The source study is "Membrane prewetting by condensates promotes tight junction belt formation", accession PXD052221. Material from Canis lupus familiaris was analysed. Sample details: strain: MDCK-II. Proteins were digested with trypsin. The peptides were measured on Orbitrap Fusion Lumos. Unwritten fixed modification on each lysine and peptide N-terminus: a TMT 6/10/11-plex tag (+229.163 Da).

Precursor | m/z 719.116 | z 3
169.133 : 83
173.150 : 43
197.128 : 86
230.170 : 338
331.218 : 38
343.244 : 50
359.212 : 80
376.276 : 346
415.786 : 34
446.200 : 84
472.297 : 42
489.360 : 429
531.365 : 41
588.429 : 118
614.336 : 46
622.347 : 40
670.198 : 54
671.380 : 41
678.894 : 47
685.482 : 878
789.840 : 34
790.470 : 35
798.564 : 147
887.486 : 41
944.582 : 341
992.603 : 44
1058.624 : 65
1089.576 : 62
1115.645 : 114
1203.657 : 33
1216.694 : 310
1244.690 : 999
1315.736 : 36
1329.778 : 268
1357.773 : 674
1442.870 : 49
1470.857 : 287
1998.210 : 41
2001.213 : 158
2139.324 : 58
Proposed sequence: ELKDNGELLPVLK, probability 99%
Modified residues: only the fixed ones
Elemental formula: C90[13C]12H174N19[15N]3O27
Monoisotopic mass: 2154.3232 Da
Bonds covered: 11 of 12
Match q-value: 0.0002
From protein: Glutaredoxin-3 (GLRX3, A0A8C0TKL9)
Precursor neutral mass: 2154.326 Da
Peak annotations:
376.276  y1
489.360  y2
588.429  y3
685.482  y4
343.244  y4²⁺
798.564  y5
359.212  b1
472.297  b2
944.582  b4
1058.624  b5
1115.645  b6
1244.690  b7
1357.773  b8
1470.857  b9
614.336  b7-NH3²⁺
331.218  a1
1216.694  a7
1329.778  a8
1442.870  a9
169.133  int. PV-CO
197.128  int. PV
230.170  intact tag